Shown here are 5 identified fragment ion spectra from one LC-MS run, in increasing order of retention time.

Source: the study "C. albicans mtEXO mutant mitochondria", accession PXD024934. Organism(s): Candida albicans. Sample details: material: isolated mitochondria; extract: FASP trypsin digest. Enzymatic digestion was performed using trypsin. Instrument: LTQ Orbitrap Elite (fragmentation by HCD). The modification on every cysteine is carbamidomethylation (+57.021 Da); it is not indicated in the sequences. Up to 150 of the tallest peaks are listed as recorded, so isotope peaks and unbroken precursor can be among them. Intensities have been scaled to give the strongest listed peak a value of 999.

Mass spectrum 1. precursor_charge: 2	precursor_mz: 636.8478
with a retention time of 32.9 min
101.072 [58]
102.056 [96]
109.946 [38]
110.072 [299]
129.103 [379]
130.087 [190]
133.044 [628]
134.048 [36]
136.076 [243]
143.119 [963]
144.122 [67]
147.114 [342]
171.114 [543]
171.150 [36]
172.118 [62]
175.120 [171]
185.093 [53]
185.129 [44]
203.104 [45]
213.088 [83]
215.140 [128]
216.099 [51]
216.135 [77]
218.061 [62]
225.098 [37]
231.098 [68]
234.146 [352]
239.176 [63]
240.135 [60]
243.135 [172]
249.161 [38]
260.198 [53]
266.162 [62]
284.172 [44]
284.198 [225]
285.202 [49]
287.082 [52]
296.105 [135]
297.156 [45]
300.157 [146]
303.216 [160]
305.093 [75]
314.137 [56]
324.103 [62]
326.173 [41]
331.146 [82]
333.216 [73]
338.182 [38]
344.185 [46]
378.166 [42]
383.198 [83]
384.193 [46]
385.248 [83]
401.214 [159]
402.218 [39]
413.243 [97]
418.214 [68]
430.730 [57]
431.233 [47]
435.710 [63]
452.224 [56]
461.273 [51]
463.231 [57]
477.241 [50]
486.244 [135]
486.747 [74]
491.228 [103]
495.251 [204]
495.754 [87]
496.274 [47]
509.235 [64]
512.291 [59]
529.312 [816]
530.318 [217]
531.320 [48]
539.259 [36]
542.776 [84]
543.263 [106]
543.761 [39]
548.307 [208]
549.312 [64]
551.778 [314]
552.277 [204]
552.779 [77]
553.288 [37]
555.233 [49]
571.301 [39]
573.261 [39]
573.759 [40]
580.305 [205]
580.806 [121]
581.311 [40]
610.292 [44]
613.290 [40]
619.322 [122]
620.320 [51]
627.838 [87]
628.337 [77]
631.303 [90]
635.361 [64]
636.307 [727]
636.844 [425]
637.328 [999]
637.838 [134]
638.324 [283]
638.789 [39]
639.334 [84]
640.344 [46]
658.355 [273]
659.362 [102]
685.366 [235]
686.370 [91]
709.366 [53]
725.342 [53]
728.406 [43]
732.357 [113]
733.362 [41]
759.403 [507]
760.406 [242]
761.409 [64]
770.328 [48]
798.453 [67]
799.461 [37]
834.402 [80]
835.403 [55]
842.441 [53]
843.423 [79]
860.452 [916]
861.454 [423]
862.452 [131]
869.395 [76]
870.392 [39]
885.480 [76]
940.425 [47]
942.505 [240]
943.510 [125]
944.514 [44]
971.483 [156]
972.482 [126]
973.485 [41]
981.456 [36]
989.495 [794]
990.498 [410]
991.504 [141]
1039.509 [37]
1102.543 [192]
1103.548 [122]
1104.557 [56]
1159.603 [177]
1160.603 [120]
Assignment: LGIETTEPERK
Chance of being right: 99%
Molecular formula: C54H93N15O20; Calculated mass: 1271.6721 Da; Explained intensity: 53%; Bond coverage: 9 of 10; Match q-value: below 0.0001; From protein: Hexokinase-2 (HXK2, P83776); Species: Candida albicans; Observed mass: 1271.681 Da
Assigned peaks: 143.119 [a2], 860.452 [y7], 529.312 [y4], 989.495 [y8], 171.114 [b2], 759.403 [y6], 636.844 [prec^2+], 861.454 [y7 isotope], 990.498 [y8 isotope], 129.103 [y1-18], 147.114 [y1], 658.355 [y5], 760.406 [y6 isotope], 284.198 [b3], 530.318 [y4 isotope], 580.305 [y10^2+], 495.251 [y8^2+], 130.087 [y1-17], 1159.603 [y10], 243.135 [IE internal], 303.216 [y2], 971.483 [y8-18], 300.157 [GIE internal], 991.504 [y8 2nd isotope], 486.244 [y8-18^2+], 862.452 [y7 2nd isotope], 215.140 [IE-28 internal], 972.482 [y8-18 isotope], 580.806 [y10^2+ isotope], 1160.603 [y10 isotope], 659.362 [y5 isotope], 413.243 [b4], 102.056 [immonium E], 495.754 [y8^2+ isotope], 627.838 [prec-18^2+], 213.088 [ET-18 internal], 385.248 [a4], 843.423 [y7-17], 628.337 [prec-18^2+ isotope], 486.747 [y8-18^2+ isotope], 231.098 [ET internal], 144.122 [a2 isotope], 761.409 [y6 2nd isotope], 172.118 [b2 isotope], 430.730 [y7^2+], 185.093 [TT-18 internal], 842.441 [y7-18], 285.202 [b3 isotope], 531.320 [y4 2nd isotope], 496.274 [b5-18], 431.233 [y7^2+ isotope], 344.185 [IET internal], 203.104 [TT internal], 326.173 [IET-18 internal], 973.485 [y8-18 2nd isotope], 581.311 [y10^2+ 2nd isotope], 571.301 [y10-18^2+]
Probable co-eluting peptide: GLCGSIHSQVSK [z=2] - 234.146 [y2], 331.146 [b3], 333.216 [y3], 461.273 [y4], 548.307 [y5], 685.366 [y6], 725.342 [b7], 798.453 [y7], 885.480 [y8], 942.505 [y9], 1039.509 [b10], 1102.543 [y10]

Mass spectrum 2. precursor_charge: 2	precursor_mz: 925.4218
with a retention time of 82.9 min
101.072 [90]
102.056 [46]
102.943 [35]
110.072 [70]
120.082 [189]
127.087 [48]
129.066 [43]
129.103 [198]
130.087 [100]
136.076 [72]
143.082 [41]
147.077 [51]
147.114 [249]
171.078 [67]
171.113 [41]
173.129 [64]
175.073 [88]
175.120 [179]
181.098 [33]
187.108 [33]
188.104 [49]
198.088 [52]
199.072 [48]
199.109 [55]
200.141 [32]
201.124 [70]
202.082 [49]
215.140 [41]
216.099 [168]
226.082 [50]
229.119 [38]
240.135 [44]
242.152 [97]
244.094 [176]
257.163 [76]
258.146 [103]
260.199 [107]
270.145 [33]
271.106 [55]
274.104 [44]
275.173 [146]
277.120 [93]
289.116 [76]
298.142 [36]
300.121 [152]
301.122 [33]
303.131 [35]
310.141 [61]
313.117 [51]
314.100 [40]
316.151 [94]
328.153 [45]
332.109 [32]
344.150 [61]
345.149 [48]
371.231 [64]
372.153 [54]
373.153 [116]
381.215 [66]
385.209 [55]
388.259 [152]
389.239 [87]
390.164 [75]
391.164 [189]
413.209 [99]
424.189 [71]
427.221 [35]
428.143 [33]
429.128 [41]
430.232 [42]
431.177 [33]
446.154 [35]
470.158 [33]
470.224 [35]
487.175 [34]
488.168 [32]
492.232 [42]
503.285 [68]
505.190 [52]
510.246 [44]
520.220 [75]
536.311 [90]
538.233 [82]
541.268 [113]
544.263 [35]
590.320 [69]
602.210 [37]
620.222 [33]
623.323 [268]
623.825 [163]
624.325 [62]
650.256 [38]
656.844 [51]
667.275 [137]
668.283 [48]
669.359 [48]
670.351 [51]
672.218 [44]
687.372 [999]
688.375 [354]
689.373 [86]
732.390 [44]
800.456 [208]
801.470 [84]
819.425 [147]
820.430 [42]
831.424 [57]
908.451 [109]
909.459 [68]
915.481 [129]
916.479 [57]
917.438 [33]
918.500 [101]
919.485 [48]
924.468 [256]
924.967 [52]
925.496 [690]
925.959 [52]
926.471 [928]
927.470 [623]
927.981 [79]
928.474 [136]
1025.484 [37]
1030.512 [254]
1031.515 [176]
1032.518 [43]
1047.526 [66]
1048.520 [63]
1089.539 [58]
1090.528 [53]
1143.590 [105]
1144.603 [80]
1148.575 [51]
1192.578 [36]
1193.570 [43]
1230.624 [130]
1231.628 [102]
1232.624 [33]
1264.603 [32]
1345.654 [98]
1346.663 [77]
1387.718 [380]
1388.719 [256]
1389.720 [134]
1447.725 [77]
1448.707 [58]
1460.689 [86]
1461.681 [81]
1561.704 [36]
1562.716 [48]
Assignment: SSNTDDSLDDLPSDLQK
Chance of being right: 99%
Molecular formula: C74H120N20O35; Calculated mass: 1848.8225 Da; Explained intensity: 38%; Bond coverage: 15 of 16; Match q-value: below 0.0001; From protein: Uncharacterized protein (CAALFM_C306540CA, A0A1D8PKK7); Species: Candida albicans; Observed mass: 1848.829 Da
Assigned peaks: 687.372 [y6], 688.375 [y6 isotope], 1030.512 [y9], 147.114 [y1], 800.456 [y7], 129.103 [y1-18], 1031.515 [y9 isotope], 388.259 [y3], 300.121 [PSD internal], 275.173 [y2], 1230.624 [y11], 915.481 [y8], 541.268 [PSDLQ internal], 1143.590 [y10], 258.146 [y2-17], 1231.628 [y11 isotope], 130.087 [y1-17], 1345.654 [y12], 316.151 [DSL internal], 101.072 [immonium Q], 175.073 [b2], 689.373 [y6 2nd isotope], 1460.689 [y13], 1461.681 [y13 isotope], 1144.603 [y10 isotope], 1346.663 [y12 isotope], 257.163 [y2-18], 289.116 [b3], 390.164 [b4], 590.320 [y5], 503.285 [y4], 371.231 [y3-17], 344.150 [LDD internal], 916.479 [y8 isotope], 271.106 [b3-18], 372.153 [b4-18], 505.190 [b5], 147.077 [a2], 670.351 [y6-17], 669.359 [y6-18], 1032.518 [y9 2nd isotope], 314.100 [TDD-18 internal], 602.210 [b6-18], 298.142 [DSL-18 internal], 303.131 [SNT internal], 446.154 [NTDD internal], 431.177 [DDSL internal], 620.222 [b6], 301.122 [PSD internal isotope], 1232.624 [y11 2nd isotope], 488.168 [b5-17], 332.109 [TDD internal]

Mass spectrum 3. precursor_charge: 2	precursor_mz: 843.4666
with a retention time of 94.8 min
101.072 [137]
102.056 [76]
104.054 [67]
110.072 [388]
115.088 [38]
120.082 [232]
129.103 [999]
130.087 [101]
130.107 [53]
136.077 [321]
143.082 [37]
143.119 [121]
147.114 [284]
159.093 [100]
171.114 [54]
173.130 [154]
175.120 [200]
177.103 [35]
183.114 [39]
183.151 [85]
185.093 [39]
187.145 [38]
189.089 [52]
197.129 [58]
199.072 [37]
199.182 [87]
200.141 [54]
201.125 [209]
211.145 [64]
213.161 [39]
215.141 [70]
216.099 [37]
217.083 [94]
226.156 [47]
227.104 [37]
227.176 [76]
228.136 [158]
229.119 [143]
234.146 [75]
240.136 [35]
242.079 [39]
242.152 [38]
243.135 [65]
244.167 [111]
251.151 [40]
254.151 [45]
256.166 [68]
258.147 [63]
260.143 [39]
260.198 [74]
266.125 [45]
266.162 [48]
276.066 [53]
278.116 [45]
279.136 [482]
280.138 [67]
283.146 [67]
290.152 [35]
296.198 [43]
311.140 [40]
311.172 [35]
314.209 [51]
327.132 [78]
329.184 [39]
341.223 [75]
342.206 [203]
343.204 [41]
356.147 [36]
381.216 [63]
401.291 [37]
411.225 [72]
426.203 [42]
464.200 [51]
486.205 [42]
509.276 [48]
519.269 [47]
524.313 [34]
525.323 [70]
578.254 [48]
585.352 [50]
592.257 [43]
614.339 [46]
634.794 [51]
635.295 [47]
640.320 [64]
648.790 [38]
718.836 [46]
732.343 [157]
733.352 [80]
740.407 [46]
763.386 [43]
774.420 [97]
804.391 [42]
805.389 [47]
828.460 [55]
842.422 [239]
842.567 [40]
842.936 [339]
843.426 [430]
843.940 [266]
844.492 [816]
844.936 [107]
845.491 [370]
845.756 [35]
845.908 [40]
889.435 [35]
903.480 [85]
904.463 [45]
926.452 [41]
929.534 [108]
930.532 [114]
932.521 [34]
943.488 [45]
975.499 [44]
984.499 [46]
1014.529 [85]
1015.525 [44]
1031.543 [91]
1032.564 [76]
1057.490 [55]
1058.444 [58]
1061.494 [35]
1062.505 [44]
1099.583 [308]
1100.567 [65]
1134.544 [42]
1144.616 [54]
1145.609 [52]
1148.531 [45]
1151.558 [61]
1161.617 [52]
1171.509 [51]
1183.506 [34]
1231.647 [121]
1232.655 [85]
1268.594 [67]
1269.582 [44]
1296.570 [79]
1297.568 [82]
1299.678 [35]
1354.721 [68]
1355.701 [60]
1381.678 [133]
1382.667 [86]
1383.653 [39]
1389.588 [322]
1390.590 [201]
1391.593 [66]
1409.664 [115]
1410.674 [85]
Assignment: LDLLSLQYSQHQIK
Chance of being right: 99%
Molecular formula: C76H124N20O23; Calculated mass: 1684.9148 Da; Explained intensity: 25%; Bond coverage: 10 of 13; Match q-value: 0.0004; From protein: Tubulin-binding prefolding complex subunit (YKE2, A0A1D8PU06); Species: Candida albicans; Observed mass: 1684.919 Da
Assigned peaks: 129.103 [y1-18], 110.072 [immonium H], 136.077 [immonium Y], 147.114 [y1], 201.125 [a2], 342.206 [b3], 229.119 [b2], 101.072 [immonium Q], 1231.647 [y10], 130.087 [y1-17], 1031.543 [y8], 1232.655 [y10 isotope], 903.480 [y7], 260.198 [y2], 525.323 [y4], 1144.616 [y9], 130.107 [y1-18 isotope], 1161.617 [b10], 314.209 [a3], 740.407 [y6], 329.184 [SLQ internal], 311.172 [SLQ-18 internal], 524.313 [b5-18]

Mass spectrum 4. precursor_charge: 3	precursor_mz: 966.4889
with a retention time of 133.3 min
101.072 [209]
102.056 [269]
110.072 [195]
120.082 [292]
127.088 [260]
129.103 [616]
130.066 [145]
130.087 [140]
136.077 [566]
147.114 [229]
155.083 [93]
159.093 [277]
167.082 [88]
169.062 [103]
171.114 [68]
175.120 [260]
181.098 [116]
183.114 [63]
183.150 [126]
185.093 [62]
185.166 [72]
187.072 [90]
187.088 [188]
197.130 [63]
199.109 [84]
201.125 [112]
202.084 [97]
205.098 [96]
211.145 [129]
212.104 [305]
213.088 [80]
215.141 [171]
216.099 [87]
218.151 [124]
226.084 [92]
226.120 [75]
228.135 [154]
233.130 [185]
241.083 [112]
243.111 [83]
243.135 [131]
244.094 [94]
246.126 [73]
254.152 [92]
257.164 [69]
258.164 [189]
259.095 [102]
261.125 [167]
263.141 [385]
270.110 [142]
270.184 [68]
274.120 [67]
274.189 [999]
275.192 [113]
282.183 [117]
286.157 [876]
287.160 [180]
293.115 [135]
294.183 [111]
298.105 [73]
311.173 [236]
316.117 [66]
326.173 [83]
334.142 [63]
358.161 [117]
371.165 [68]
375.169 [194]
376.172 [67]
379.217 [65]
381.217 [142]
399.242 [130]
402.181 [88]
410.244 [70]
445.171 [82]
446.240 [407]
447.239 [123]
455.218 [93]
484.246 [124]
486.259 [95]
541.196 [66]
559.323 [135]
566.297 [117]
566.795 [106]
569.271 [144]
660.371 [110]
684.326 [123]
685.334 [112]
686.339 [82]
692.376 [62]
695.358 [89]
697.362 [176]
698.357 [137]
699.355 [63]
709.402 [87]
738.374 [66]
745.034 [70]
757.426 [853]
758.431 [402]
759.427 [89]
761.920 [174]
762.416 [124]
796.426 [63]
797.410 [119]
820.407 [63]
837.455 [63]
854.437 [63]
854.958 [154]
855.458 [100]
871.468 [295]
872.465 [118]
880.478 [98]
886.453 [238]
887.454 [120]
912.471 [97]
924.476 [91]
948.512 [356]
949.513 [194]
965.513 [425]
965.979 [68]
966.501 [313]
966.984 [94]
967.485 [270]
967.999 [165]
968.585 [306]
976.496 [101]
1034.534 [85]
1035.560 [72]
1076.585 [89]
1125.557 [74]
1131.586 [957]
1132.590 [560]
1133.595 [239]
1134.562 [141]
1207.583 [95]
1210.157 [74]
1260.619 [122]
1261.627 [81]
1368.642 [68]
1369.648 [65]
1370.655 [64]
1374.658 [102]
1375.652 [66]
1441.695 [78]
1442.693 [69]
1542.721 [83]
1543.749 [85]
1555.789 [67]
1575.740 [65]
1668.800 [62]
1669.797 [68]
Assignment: VWLPNVGTLDVQNSNEPYNPTIGDVR
Chance of being right: 99%
Molecular formula: C128H197N35O42; Calculated mass: 2896.4355 Da; Explained intensity: 41%; Bond coverage: 14 of 25; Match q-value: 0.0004; From protein: P-type Na(+) transporter (ENA21, Q5A5B0); Species: Candida albicans; Observed mass: 2896.445 Da
Assigned peaks: 274.189 [y2], 1131.586 [y10], 286.157 [b2], 757.426 [y7], 136.077 [immonium Y], 1132.590 [y10 isotope], 446.240 [y4], 758.431 [y7 isotope], 871.468 [y8], 159.093 [immonium W], 102.056 [immonium E], 175.120 [y1], 1133.595 [y10 2nd isotope], 311.173 [PNV internal], 101.072 [immonium Q], 375.169 [PYN internal], 258.164 [a2], 287.160 [b2 isotope], 559.323 [y5], 399.242 [b3], 484.246 [PTIGD internal], 447.239 [y4 isotope], 1260.619 [y11], 872.465 [y8 isotope], 566.297 [y10^2+], 275.192 [y2 isotope], 660.371 [y6], 566.795 [y10^2+ isotope], 709.402 [b6], 1034.534 [y9], 445.171 [NSNE internal], 1261.627 [y11 isotope], 257.164 [y2-17], 376.172 [PYN internal isotope], 1575.740 [y14], 379.217 [y7^2+], 854.437 [y8-17], 692.376 [b6-17]

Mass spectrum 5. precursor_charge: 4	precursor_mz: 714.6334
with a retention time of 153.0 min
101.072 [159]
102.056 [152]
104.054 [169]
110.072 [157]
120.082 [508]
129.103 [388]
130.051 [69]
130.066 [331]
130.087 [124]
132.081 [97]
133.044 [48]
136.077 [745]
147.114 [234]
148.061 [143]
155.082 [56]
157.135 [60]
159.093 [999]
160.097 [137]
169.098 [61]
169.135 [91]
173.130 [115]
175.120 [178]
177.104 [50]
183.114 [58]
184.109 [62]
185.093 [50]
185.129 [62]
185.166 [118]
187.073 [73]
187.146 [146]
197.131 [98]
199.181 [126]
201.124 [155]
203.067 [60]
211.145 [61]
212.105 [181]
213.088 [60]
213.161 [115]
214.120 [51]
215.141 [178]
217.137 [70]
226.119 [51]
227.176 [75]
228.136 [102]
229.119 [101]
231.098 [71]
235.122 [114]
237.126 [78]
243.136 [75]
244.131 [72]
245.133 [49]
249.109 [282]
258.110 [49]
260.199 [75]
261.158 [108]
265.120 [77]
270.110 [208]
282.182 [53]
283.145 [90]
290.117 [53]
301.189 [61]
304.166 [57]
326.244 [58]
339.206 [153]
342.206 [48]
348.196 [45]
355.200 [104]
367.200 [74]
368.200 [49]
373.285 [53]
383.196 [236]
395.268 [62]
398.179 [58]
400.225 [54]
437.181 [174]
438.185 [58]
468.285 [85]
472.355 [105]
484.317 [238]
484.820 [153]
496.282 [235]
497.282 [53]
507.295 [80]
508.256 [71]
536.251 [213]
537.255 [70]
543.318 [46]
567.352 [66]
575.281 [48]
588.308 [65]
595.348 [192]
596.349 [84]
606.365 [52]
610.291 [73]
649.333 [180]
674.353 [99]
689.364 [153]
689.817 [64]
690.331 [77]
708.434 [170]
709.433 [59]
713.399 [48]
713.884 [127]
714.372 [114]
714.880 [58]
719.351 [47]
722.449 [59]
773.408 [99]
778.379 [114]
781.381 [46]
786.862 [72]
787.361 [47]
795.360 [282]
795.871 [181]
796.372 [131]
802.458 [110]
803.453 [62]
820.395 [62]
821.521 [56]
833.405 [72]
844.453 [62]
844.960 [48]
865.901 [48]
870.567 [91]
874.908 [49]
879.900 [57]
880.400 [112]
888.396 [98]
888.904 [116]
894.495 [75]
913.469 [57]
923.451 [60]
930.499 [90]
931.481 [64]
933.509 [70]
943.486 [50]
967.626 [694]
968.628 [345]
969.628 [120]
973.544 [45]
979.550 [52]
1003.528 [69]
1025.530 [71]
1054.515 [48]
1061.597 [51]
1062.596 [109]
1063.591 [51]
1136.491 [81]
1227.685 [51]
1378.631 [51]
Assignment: DSPHVLEGEGDKNPNWIPGDLIVLLK
Chance of being right: 99%
Molecular formula: C129H203N33O40; Calculated mass: 2854.4865 Da; Explained intensity: 40%; Bond coverage: 14 of 25; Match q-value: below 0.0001; From protein: DnaJ-related protein SCJ1 (CAALFM_C601460CA, A0A1D8PPM1); Species: Candida albicans; Observed mass: 2854.504 Da
Assigned peaks: 159.093 [immonium W], 967.626 [y9], 129.103 [y1-18], 968.628 [y9 isotope], 795.360 [b15^2+], 484.317 [y9^2+], 383.196 [IPGD internal], 496.282 [PGDLI internal], 147.114 [y1], 536.251 [b5], 270.110 [PGD internal], 595.348 [PGDLIV internal], 649.333 [b6], 437.181 [b4], 110.072 [immonium H], 484.820 [y9^2+ isotope], 102.056 [immonium E], 187.146 [y3^2+], 160.097 [immonium W isotope], 130.087 [y1-17], 969.628 [y9 2nd isotope], 778.379 [b7], 880.400 [b16-17^2+ isotope], 472.355 [y4], 870.567 [y8], 596.349 [PGDLIV internal isotope], 1136.491 [b11], 260.199 [y2], 786.862 [b15-17^2+], 508.256 [a5], 537.255 [b5 isotope], 689.817 [b13^2+], 203.067 [b2], 326.244 [LIV internal], 438.185 [b4 isotope], 879.900 [b16-17^2+], 373.285 [y3], 497.282 [PGDLI internal isotope], 1378.631 [b13], 342.206 [VLE internal], 787.361 [b15-17^2+ isotope]